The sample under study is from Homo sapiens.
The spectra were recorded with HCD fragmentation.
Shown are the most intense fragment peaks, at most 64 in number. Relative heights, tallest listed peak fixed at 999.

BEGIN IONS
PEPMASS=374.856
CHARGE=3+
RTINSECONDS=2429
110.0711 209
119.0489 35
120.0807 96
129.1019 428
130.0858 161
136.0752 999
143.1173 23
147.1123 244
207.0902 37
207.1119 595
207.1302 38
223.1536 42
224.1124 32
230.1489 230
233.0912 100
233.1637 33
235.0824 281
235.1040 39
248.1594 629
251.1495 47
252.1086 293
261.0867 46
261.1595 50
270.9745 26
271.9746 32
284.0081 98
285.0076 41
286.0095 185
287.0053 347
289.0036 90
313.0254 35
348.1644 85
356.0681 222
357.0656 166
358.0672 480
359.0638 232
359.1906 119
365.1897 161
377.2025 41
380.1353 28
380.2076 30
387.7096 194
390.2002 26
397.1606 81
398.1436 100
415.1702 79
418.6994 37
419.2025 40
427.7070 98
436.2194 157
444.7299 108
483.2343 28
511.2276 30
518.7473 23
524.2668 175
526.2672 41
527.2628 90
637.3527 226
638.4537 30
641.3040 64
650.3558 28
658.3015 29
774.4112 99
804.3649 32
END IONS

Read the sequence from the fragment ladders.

At charge 3+, a precursor m/z of 374.856 gives a neutral mass of 1121.546 Da.

y ladder, read from the C-terminal end, beginning with water plus a proton (19.018):
y1 147.1123: +128.0945 = K
y2 248.1594: +101.0471 = T
y3 377.2025: +129.0431 = E
y4 524.2668: +147.0643 = F
y5 637.3527: +113.0859 = L/I
y6 774.4112: +137.0585 = H
The last y ion falls 348.14 short of MH+, which corresponds to an unresolved gap

Sequence with mass gaps: [gap 348.14]HLFETK. L = Leu or Ile.

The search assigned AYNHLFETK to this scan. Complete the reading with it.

348.14: AYN, 348.143 by calculation
Total: 1121.551 Da calculated, 1121.546 Da from the precursor.

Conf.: confident, 99%
Assignments:
imm(H) 110.0711
imm(F) 120.0807
y1-H2O 129.1019
y1-NH3 130.0858
imm(Y) 136.0752
y1 147.1123
a2 207.1119
int HL-CO 223.1536
int NH-CO 224.1124
y2-H2O 230.1489
int LF-CO 233.1637
b2 235.1040
y2 248.1594
int HL 251.1495
int NH 252.1086
int LF 261.1595
y3-H2O 359.1906
int NHL 365.1897
y3 377.2025
y6^2 387.7096
int LFE 390.2002
int YNH 415.1702
y7-NH3^2 436.2194
y7^2 444.7299
y4 524.2668
y8^2 526.2672
int HLFE 527.2628
y5 637.3527
y6 774.4112